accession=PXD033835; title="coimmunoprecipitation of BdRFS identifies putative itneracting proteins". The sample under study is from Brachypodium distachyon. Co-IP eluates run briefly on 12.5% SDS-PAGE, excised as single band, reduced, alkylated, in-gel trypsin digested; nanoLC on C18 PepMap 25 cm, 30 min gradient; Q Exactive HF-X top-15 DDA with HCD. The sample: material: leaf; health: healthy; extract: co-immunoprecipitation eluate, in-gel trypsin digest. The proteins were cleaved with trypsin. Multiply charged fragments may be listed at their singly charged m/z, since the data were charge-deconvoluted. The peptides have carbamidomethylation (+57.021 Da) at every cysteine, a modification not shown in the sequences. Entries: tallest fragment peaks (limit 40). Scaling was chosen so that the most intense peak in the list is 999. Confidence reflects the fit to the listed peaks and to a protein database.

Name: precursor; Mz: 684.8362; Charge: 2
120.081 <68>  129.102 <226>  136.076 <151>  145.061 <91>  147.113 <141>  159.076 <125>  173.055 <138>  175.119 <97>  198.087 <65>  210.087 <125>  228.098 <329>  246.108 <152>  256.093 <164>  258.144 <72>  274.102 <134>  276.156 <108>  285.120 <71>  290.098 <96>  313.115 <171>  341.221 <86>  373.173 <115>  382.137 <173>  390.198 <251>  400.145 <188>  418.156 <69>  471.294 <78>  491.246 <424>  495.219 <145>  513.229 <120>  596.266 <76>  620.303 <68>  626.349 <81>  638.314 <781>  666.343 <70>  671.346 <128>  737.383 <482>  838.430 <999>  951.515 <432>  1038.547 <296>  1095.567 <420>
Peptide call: DGTGSLTVFTNEK [99%]
Modifications: none
Formula: C58H93N15O23
Calculated monoisotopic mass: 1367.6569 Da
Precursor error: +0.7 ppm
Backbone bonds with an ion: 11 of 12
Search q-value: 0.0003
Species: Brachypodium distachyon
Observed mass: 1367.658 Da
Identified fragments: y1 (147.113); y2 (276.156); y3 (390.198); y4 (491.246); y5 (638.314); y6 (737.383); y7 (838.430); y8 (951.515); y9 (1038.547); y10 (1095.567); b2 (173.055); b3 (274.102); b5 (418.156); y1-H2O (129.102); y2-H2O (258.144); y3-NH3 (373.173); y5-H2O (620.303); b3-H2O (256.093); b4-H2O (313.115); b5-H2O (400.145); b6-H2O (513.229); a2 (145.061); a3 (246.108); internal-GT (159.076); F immonium (120.081)